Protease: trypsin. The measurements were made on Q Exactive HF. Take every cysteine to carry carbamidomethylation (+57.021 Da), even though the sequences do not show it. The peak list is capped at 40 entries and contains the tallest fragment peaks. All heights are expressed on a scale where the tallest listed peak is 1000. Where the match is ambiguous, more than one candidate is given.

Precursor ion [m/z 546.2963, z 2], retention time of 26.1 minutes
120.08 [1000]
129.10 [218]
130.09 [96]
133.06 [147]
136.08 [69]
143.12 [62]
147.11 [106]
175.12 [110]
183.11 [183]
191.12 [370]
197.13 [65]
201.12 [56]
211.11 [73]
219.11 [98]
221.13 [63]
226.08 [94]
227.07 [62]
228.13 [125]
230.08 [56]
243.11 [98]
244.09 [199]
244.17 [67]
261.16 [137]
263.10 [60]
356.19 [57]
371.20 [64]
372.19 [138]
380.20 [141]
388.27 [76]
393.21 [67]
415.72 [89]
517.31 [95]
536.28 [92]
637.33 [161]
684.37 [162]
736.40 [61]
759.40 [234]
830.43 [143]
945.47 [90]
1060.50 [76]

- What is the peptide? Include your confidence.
  LNQVTFQNK - confident

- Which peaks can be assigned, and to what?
  120.08 immonium F; 129.10 y1-H2O; 130.09 y1-NH3; 147.11 y1; 211.11 b2-NH3; 228.13 b2; 261.16 y2; 356.19 b3; 372.19 y3-NH3; 536.28 y4; 637.33 y5; 736.40 y6